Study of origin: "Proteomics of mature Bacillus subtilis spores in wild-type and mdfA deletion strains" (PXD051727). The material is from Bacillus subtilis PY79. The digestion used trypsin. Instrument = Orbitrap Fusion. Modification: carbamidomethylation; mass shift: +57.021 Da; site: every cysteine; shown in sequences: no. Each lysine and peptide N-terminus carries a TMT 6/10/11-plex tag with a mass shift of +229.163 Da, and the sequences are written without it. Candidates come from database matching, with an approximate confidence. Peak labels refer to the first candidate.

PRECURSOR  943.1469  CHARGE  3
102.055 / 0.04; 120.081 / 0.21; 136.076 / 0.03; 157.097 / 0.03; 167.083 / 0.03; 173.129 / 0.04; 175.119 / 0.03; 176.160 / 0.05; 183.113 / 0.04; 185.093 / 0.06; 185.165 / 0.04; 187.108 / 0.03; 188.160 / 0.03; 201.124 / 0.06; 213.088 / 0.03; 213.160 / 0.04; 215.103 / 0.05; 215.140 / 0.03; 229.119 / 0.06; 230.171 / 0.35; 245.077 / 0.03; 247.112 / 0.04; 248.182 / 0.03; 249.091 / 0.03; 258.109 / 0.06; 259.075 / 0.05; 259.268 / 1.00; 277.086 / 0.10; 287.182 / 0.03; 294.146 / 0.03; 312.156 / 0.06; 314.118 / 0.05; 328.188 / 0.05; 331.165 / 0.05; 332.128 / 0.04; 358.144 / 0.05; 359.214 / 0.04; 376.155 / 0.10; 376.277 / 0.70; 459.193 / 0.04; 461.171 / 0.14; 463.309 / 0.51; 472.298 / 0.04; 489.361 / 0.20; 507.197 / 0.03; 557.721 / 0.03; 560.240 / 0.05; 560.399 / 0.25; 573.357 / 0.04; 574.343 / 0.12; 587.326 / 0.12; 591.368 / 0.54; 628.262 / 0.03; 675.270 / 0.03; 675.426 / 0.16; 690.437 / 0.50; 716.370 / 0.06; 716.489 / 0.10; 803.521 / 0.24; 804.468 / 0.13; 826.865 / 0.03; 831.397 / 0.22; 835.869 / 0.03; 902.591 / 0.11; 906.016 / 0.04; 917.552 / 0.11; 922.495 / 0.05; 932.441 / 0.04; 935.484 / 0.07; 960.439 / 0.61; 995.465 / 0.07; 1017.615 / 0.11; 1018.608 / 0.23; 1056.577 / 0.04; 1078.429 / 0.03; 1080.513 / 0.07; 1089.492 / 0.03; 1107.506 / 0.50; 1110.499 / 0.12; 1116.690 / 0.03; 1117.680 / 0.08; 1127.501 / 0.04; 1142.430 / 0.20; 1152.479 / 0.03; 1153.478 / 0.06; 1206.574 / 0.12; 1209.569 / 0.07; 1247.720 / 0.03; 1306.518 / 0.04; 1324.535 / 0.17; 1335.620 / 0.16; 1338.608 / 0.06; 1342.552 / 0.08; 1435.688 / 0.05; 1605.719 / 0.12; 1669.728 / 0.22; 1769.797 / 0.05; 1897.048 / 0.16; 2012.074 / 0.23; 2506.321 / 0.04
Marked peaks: y1 +K (376.277), y2 +L (489.361), y3 +A (560.399), y4 +D (675.426), y5 +E (804.468), y6 +L (917.552), y7 +T (1018.608), y8 +V (1117.680), b1 +E (359.214), b2 +L (472.298), b3 +D (587.326), b4 +E (716.370), b5 +D (831.397), b6 +E (960.439), b7 +F (1107.506), b8 +V (1206.574), b9 +E (1335.620), b7-H2O (1089.492), a6 (932.441), internal-VEV (328.188), internal-EVM(+15.99)-H2O (358.144), internal-EVM(+15.99) (376.155), E immonium (102.055), F immonium (120.081), intact tag (230.171)
Putative peptide: ELDEDEFVEVM(+15.99)EVTLEDALK
Match probability: 99%
Modified residues: oxidation on M11 | Formula: C118[13C]8H201N23[15N]2O45S | Mass error: +1.8 ppm | Share of listed intensity explained: 39% | Backbone bonds with an ion: 17 of 19 | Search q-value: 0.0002 | From protein: ADP-ribose pyrophosphatase (nudF, P54570) | Residues: 137-156 | Precursor neutral mass: 2826.419 Da | Order not shown by the fragments: V10-E12